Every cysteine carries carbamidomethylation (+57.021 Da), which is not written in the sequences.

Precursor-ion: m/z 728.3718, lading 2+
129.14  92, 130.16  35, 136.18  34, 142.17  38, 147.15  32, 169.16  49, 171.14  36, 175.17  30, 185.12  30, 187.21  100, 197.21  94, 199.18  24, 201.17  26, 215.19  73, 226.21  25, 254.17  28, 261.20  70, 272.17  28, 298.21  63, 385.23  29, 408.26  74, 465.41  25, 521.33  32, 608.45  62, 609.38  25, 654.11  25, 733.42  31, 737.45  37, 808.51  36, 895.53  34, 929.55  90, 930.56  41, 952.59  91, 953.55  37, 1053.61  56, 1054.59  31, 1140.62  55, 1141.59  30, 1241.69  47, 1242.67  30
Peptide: LTTSTGSAESLFNK, probability 0.99
Modified residues: none
Calculated mass: 1454.7253 Da
Precursor error: +2.6 ppm
Cleavages seen: 12 of 13
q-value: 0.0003
Protein: Succinate dehydrogenase assembly factor 4, mitochondrial (Tb08.29O9.130, Q580H4)
Residues: 50-63
Fragment annotation: 129.14 [y(1)-H2O]; 147.15 [y(1)]; 187.21 [a(2)]; 197.21 [b(2)-H2O]; 215.19 [b(2)]; 261.20 [y(2)]; 298.21 [b(3)-H2O]; 385.23 [b(4)-H2O]; 408.26 [y(3)]; 521.33 [y(4)]; 608.45 [y(5)]; 609.38 [y(5) M+1]; 737.45 [y(6)]; 808.51 [y(7)]; 895.53 [y(8)]; 952.59 [y(9)]; 953.55 [y(9) M+1]; 1053.61 [y(10)]; 1054.59 [y(10) M+1]; 1140.62 [y(11)]; 1141.59 [y(11) M+1]; 1241.69 [y(12)]; 1242.67 [y(12) M+1]

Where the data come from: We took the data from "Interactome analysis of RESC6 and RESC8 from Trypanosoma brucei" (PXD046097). The sample under study is from Trypanosoma brucei. Sample conditions: strain: procyclic form 29-13; material: mitochondrial extract; extract: streptavidin pulldown of biotinylated proteins; genotype: RESC8-TurboID, RESC14 RNAi. Digested with trypsin. Acquired on Orbitrap Fusion Lumos with HCD. Fragment tolerance: 0.5 m/z.